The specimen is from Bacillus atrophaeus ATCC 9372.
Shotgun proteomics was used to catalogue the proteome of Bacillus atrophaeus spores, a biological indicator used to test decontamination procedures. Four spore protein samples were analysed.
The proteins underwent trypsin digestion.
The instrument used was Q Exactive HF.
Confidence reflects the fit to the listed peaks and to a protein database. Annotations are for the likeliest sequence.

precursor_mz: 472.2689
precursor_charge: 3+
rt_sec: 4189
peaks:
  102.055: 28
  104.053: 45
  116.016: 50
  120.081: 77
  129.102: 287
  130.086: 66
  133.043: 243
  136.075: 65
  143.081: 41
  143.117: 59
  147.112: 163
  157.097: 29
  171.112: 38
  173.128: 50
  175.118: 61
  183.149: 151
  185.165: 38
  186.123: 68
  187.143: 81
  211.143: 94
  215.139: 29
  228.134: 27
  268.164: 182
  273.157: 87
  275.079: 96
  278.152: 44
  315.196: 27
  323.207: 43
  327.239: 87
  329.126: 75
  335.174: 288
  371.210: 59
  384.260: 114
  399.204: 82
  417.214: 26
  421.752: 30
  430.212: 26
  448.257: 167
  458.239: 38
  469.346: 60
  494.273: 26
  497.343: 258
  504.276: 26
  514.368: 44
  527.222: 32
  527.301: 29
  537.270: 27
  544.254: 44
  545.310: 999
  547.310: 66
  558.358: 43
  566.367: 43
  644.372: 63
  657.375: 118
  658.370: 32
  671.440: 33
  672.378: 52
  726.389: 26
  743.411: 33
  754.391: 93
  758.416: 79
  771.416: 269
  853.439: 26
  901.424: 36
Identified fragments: 147.112 -> y1+ +K | 278.152 -> y2+ +M | 335.174 -> y3+ +G | 448.257 -> y4+ +I | 545.310 -> y5+ +P | 273.157 -> y5++ | 644.372 -> y6+ +V | 758.416 -> y7+ +N | 327.239 -> b3+ +KVV | 384.260 -> b4+ +G | 497.343 -> b5+ +L | 657.375 -> b6+ +C(+57.02) | 771.416 -> b7+ +N | 129.102 -> y1-H2O+ | 130.086 -> y1-NH3+ | 901.424 -> y8-NH3+ | 211.143 -> b2-NH3+ | 754.391 -> b7-NH3+ | 469.346 -> a5+ | 143.117 -> internal GL-CO | 157.097 -> internal VG | 171.112 -> internal GL | 268.164 -> internal PIG | 275.079 -> internal C(+57.02)N | 399.204 -> internal PIGM | 430.212 -> internal VGLC(+57.02) | 104.053 -> imm M | 133.043 -> imm C(cam)
Proposed sequence: KVVGLC(+57.02)NVPIGMK [99%]
Modifications: carbamidomethylation on C6
Molecular formula: C62H111N17O16S2
Calculated mass: 1413.7836 Da
Matched intensity: 72%
Bond coverage: 10 of 12
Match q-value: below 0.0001
Protein match: 6-phospho-beta-glucosidase (BATR1942_17235, A0ABM5M2X5)
Residues: 167-179
Neutral mass: 1413.785 Da
Residues the ladder does not order: K1-V3